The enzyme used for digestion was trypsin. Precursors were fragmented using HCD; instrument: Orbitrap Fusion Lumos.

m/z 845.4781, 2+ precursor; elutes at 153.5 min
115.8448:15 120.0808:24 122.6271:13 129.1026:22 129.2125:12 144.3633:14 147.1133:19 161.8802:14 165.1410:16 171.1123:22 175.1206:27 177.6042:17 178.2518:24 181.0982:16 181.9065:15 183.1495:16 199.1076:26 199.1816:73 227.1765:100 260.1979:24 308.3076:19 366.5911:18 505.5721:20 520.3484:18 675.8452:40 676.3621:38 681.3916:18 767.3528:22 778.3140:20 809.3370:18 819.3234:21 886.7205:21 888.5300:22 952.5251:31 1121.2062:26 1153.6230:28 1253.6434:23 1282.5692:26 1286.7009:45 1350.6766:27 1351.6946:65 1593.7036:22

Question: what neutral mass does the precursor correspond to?
1688.942 Da. Working: subtract the proton mass 1.00728 from the m/z, then multiply by 2.

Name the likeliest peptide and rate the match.
#1 LLLPTAEGM[Oxidation]IDFILK | high, 99%

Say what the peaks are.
{"147.1133": "y(1)", "260.1979": "y(2)", "520.3484": "y(4)", "952.5251": "y(8)", "1253.6434": "y(11)", "1350.6766": "y(12)", "675.8452": "y(12)++", "227.1765": "b(2)", "129.1026": "y(1)-H2O", "1286.7009": "y(12)-CH4SO", "199.1816": "a(2)", "120.0808": "imm F"}

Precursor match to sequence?
Calculated m/z: 845.4784; error: -0.4 ppm.

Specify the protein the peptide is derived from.
Protein unc-112 (unc-112, Q18685), residues 474 to 488.

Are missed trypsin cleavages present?
Zero missed sites.